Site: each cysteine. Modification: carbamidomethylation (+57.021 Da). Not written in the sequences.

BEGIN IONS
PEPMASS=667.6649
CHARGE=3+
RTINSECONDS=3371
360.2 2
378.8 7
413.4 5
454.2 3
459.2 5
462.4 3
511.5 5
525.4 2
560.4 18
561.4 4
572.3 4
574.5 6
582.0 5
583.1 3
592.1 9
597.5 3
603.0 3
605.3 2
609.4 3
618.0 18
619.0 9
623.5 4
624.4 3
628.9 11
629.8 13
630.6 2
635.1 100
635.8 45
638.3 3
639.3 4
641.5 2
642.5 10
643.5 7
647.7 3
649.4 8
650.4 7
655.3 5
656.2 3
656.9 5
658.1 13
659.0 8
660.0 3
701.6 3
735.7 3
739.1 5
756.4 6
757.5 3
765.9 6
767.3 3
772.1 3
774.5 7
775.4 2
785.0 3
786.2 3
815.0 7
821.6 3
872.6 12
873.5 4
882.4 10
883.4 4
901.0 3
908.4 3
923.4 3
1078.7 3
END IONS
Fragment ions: {"precursor-H3PO4+++": 635.1, "y10++": 560.4, "y11++": 618.0, "y16++": 872.6, "b8": 882.4, "y7": 756.4, "b11-H3PO4++": 574.5, "y4": 459.2, "b6": 639.3, "b8 M+1": 883.4, "y5": 572.3, "y8": 923.4, "b7": 767.3, "b4": 454.2, "y7 M+1": 757.5, "y3": 360.2, "b5": 525.4}
Leading candidate: KEPVANQDPVS[Phospho]PSLVQGR (99%)
Calculated mass: 1999.9728 Da | Error: +0.0 ppm | Matched intensity: 42% | Protein match: Muscarinic acetylcholine receptor M2 (Chrm2, Q9ERZ4) | Protein's organism: Mus musculus | Neutral mass: 1999.973 Da | Order not shown by the fragments: K1-E2, P3-V4, P9-V10, P12-S13, Q16-R18

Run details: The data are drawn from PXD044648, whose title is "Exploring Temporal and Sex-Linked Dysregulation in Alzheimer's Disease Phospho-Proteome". Taxon: Mus musculus. Sample details: material: hippocampus; time: 9 months of age; extract: TiO2-enriched phosphopeptides. Peptides were produced with trypsin as the protease. Data were collected with CID fragmentation on LTQ Orbitrap Elite. The fragment scans are low resolution (about ±0.5 m/z).